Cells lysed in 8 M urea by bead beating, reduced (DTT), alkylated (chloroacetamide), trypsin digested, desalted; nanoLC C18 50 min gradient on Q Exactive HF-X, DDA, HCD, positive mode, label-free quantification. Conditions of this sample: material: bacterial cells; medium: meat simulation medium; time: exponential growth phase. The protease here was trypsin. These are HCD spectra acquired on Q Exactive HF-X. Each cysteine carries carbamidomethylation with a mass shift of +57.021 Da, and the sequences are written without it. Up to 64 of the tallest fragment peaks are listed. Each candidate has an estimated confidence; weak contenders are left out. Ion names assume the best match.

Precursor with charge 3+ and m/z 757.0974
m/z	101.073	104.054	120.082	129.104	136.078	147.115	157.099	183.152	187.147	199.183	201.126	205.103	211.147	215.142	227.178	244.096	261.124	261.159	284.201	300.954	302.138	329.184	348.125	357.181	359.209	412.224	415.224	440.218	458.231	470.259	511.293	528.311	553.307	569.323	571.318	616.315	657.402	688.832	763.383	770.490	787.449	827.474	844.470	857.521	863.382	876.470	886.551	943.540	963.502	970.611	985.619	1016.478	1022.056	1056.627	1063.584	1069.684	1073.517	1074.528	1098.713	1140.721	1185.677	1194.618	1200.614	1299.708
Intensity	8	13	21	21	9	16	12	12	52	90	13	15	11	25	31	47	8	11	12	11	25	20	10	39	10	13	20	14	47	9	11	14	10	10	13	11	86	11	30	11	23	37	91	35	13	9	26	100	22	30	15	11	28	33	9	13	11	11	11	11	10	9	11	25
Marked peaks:
  101.073 immonium Q
  129.104 y1-H2O
  147.115 y1
  199.183 a2
  227.178 b2
  244.096 int(GAD)
  284.201 b3
  357.181 int(IGAD)
  412.224 int(PADK)
  511.293 int(PADKV)
  657.402 y6
  770.490 y7
  827.474 y15-H2O++
  857.521 y8
  970.611 y9
  1016.478 b9
  1022.056 y19++
  1069.684 y10
  1140.721 y11
  1200.614 b11
Proposed peptide: LIGADQW(ox)TDLAVLSIPADKVK
ID confidence: 70%